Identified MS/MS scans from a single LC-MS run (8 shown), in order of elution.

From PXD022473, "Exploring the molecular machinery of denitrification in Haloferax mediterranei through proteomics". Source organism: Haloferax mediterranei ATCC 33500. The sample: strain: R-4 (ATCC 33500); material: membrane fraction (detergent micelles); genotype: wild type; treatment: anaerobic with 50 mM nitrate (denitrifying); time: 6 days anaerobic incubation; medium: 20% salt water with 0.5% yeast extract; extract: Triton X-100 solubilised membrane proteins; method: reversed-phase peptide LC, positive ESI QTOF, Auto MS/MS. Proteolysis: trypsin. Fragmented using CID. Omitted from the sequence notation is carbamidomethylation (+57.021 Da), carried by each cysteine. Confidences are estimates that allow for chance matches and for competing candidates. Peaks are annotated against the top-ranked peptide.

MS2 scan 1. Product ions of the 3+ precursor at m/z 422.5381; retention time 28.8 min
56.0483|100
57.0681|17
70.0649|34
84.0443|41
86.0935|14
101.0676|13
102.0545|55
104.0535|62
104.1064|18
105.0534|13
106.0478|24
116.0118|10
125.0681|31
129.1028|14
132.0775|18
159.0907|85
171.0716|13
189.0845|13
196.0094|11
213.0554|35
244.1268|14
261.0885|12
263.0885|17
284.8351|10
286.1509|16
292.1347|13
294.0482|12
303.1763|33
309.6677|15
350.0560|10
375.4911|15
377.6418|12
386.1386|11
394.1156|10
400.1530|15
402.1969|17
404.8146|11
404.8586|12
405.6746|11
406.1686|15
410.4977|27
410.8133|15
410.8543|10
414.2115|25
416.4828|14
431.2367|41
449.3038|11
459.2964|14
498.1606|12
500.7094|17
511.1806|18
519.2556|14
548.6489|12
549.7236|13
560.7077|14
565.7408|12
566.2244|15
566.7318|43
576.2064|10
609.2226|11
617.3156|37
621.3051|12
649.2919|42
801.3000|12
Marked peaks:
* 303.18 = y2 +QR
* 431.24 = y3 +Q
* 617.32 = y4 +W
* 649.29 = b5
* 286.15 = y2-17
* 414.21 = y3-17
* 84.04 = imm(E-18)
* 102.05 = imm(E)
* 159.09 = imm(W)
Hits: {"RFESEWQQR": 0.90}
Cleavages seen: 3 of 8 | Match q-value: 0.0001

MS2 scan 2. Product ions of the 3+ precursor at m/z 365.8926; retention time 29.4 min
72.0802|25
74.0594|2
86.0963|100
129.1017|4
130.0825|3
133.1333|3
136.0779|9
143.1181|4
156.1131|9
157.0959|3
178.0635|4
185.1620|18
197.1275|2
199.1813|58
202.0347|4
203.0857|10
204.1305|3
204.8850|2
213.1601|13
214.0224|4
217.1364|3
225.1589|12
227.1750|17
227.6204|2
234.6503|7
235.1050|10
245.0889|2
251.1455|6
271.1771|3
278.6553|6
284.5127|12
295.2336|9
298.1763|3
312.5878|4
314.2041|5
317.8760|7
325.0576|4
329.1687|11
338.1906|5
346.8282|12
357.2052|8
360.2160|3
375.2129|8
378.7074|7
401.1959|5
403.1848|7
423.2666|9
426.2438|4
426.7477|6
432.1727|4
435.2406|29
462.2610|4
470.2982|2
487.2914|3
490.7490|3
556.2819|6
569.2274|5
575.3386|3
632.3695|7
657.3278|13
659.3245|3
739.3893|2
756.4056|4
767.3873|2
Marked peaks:
* 74.06 = y1(2+) +K
* 204.13 = y2 +G
* 556.28 = y5 +HNT
* 657.33 = y6 +T
* 329.17 = y6(2+)
* 756.41 = y7 +V
* 378.71 = y7(2+)
* 435.24 = y8(2+) +I
* 227.18 = b2 +LI
* 129.10 = y1-18
* 426.24 = y8-18(2+)
* 199.18 = a2
* 360.22 = prec-17(3+)
* 213.16 = internal-IV
* 314.20 = internal-IVT
* 72.08 = imm(V)
* 86.10 = imm(L/I)
Hits: {"LIIVTHNTGK": 0.99}
Cleavages seen: 6 of 9 | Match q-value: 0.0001

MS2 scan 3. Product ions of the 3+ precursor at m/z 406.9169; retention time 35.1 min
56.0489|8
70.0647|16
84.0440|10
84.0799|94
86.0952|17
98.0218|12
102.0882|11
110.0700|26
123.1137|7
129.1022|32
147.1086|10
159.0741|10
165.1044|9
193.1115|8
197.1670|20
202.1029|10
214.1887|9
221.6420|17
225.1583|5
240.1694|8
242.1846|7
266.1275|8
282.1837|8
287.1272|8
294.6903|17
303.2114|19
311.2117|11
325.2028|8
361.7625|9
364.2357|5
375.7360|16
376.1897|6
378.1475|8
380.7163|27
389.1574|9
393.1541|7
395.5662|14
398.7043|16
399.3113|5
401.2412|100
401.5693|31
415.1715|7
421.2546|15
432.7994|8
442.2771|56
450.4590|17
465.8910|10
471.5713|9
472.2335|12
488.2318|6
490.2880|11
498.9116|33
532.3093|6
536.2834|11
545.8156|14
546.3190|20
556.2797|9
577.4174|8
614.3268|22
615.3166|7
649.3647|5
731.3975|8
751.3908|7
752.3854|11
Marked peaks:
* 442.28 = y4
* 221.64 = y4(2+)
* 614.33 = y6 +GD
* 751.39 = y7 +H
* 376.19 = y7(2+)
* 545.82 = y10(2+) +LII
* 242.18 = b2 +KL
* 303.21 = b5(2+) +IIH
* 225.16 = b2-17
* 380.72 = b7-17(2+)
* 214.19 = a2
* 401.24 = prec-17(3+)
* 364.24 = internal-IIH
* 421.25 = internal-IIHG
* 70.06 = imm(P)
* 84.08 = imm(K-17)
* 86.10 = imm(L/I)
* 110.07 = imm(H)
Hits: {"KLIIHGDPGIR": 0.99}
Cleavages seen: 5 of 10 | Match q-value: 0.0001

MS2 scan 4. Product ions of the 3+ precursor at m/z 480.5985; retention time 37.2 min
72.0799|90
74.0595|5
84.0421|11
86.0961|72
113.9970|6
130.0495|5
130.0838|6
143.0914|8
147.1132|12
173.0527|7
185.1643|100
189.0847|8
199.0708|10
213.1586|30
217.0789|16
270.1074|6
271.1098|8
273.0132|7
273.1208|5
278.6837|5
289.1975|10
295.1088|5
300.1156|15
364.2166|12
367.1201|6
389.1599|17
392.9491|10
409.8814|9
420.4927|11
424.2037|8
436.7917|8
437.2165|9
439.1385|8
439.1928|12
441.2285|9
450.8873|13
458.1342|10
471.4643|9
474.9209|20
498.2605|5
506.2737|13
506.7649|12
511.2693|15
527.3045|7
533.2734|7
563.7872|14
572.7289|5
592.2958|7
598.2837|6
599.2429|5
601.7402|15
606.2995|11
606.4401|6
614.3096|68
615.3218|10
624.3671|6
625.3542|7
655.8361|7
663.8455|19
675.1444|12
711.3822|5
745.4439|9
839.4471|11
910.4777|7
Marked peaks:
* 511.27 = y4
* 624.37 = y5 +L
* 711.38 = y6 +S
* 839.45 = y7 +Q
* 910.48 = y8 +A
* 506.27 = y9(2+) +T
* 563.79 = y10(2+) +D
* 614.31 = y11(2+) +T
* 663.85 = y12(2+) +V
* 213.16 = b2 +LV
* 185.16 = a2
* 474.92 = prec-17(3+)
* 72.08 = imm(V)
* 74.06 = imm(T)
* 86.10 = imm(L/I)
Hits: {"LVTDTAQSLAHQR": 0.90}
Cleavages seen: 9 of 12 | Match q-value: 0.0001

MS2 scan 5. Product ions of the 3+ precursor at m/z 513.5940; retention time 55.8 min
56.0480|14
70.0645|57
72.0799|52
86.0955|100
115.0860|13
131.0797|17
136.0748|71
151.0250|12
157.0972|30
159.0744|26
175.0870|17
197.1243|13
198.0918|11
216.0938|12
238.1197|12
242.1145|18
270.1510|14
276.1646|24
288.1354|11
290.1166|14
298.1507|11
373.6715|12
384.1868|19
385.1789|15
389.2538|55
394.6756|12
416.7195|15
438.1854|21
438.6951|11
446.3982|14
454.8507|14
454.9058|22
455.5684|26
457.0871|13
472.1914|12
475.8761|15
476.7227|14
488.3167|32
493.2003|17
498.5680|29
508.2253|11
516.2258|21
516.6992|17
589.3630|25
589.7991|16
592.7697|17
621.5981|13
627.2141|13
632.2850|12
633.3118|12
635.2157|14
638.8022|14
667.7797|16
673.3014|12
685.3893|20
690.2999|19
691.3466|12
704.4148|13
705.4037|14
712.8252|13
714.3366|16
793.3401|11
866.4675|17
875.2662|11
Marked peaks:
* 276.16 = y2 +TR
* 488.32 = y4 +VL
* 589.36 = y5 +T
* 866.47 = y7 +YN
* 159.07 = b2 +AS
* 685.39 = y6-18
* 589.80 = y11-18(2+)
* 633.31 = y12-18(2+)
* 238.12 = b3-18
* 131.08 = a2
* 384.19 = internal-PSGAA
* 70.06 = imm(P)
* 72.08 = imm(V)
* 86.10 = imm(L/I)
* 136.07 = imm(Y)
Hits: {"ASPSGAAMYNTVLTR": 0.90}
Cleavages seen: 5 of 14 | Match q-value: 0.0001

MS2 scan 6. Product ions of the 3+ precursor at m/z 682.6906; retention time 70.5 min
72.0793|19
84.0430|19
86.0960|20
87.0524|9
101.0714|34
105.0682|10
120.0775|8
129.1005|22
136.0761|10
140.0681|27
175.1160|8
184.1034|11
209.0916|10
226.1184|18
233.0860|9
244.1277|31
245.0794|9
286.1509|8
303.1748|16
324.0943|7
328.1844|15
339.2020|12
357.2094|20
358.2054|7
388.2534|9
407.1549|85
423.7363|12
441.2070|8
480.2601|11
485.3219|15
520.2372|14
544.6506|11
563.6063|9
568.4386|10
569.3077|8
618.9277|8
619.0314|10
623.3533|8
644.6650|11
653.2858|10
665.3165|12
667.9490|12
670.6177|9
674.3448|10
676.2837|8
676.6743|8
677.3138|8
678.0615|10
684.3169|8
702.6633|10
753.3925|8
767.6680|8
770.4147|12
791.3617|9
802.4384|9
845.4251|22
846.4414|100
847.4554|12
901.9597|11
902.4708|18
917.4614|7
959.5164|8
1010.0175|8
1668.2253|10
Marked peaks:
* 175.12 = y1 +R
* 303.17 = y2 +Q
* 674.34 = y5 +LEE
* 802.44 = y6 +K
* 917.46 = y7 +D
* 845.43 = y14(2+)
* 901.96 = y15(2+) +I
* 244.13 = b2 +DK
* 357.21 = b3 +I
* 286.15 = y2-17
* 226.12 = b2-18
* 339.20 = b3-18
* 676.67 = prec-18(3+)
* 84.04 = imm(E-18)
* 86.10 = imm(L/I)
* 101.07 = imm(Q)
Hits: {"DKIDELTNSIDKLEEQR": 0.90}
Cleavages seen: 7 of 16 | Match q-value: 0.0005

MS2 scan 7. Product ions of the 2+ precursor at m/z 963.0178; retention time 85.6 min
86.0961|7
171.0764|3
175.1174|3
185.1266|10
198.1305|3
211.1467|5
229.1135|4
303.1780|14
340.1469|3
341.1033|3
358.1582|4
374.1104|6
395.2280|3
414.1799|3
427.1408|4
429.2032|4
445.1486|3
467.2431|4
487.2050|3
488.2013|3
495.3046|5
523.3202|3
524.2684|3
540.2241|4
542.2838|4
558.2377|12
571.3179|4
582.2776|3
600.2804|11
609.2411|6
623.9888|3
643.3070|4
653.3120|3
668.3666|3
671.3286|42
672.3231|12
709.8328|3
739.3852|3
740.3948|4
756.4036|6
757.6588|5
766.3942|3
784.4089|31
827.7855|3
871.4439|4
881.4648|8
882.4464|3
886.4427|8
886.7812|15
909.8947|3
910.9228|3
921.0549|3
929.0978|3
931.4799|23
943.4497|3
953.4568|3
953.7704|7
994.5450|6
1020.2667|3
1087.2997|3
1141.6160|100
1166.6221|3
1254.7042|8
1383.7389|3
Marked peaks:
* 175.12 = y1 +R
* 303.18 = y3 +AG
* 931.48 = y9
* 1141.62 = y11 +PL
* 571.32 = y11(2+)
* 1254.70 = y12 +L
* 1383.74 = y13 +E
* 185.13 = b2 +LA
* 542.28 = b5 +IDE
* 671.33 = b6 +E
* 784.41 = b7 +L
* 881.46 = b8 +P
* 994.55 = b9 +L
* 395.23 = b4-18
* 524.27 = b5-18
* 653.31 = b6-18
* 766.39 = b7-18
* 358.16 = internal-IDE
* 487.21 = internal-IDEE
* 86.10 = imm(L/I)
Hits: {"LAIDEELPLPTESTIAGR": 0.90}
Cleavages seen: 8 of 17 | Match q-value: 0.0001

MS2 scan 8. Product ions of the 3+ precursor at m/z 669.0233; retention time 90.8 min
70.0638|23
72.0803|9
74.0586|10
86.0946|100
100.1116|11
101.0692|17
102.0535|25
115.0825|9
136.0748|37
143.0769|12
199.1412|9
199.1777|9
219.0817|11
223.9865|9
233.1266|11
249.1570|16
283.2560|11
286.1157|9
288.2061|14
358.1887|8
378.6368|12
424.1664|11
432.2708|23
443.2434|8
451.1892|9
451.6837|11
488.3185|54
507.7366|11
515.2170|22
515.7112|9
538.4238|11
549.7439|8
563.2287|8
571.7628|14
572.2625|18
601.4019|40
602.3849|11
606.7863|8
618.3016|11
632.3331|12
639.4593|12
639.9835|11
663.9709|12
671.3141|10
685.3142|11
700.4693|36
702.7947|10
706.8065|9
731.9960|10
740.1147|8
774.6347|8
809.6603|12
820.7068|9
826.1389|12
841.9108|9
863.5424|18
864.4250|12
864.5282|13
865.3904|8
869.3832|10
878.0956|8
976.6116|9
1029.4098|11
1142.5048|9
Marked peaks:
* 288.21 = y2 +LR
* 488.32 = y4 +SL
* 601.40 = y5 +L
* 700.47 = y6 +V
* 863.54 = y7 +Y
* 432.27 = y7(2+)
* 976.61 = y8 +L
* 358.19 = b3 +SNR
* 451.19 = b8(2+)
* 1029.41 = b9 +Q
* 515.22 = b9(2+)
* 1142.50 = b10 +L
* 571.76 = b10(2+)
* 70.06 = imm(P)
* 72.08 = imm(V)
* 86.09 = imm(L/I)
* 102.05 = imm(E)
* 136.07 = imm(Y)
* 572.26 = b10(2+) M+1
Hits: {"SNRPSDDEQLYVLSLLR": 0.99}
Cleavages seen: 8 of 16 | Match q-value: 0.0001